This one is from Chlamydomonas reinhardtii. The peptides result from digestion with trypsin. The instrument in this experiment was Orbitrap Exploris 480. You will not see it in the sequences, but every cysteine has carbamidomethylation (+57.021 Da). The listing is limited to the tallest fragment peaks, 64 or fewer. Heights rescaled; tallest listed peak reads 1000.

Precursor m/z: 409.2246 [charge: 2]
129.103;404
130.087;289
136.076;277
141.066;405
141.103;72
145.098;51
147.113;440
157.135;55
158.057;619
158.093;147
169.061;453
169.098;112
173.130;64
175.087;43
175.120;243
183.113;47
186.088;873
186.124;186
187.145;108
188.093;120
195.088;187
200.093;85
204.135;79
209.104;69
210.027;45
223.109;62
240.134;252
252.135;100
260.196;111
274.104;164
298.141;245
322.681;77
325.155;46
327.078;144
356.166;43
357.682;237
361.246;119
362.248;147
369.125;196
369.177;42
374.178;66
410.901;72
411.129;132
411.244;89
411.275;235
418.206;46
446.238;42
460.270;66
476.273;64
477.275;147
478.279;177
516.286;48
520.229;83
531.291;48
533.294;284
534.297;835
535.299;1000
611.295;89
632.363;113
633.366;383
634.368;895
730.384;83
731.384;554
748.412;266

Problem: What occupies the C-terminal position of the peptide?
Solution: Residue: lysine (K).

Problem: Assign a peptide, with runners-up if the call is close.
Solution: ANVGDTIK - confident, 99%

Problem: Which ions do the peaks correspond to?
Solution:
ion	m/z
y1-H2O	129.103
y1-NH3	130.087
y1	147.113
a2	158.093
b2-NH3	169.061
b2	186.088
y2	260.196
int(GDT)	274.104
b4-NH3	325.155
y3	361.246
y4	476.273
y5	533.294
y6	632.363

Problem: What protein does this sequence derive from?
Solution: Multicopper oxidase (CHLRE_12g531200v5, A0A2K3D4U3), residues 567 to 574 (shared; other genes: 1).

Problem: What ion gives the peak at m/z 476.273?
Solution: The peak at m/z 476.273 is y4: the last 4 residues (DTIK), charge 1+.

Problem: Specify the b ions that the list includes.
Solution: b2.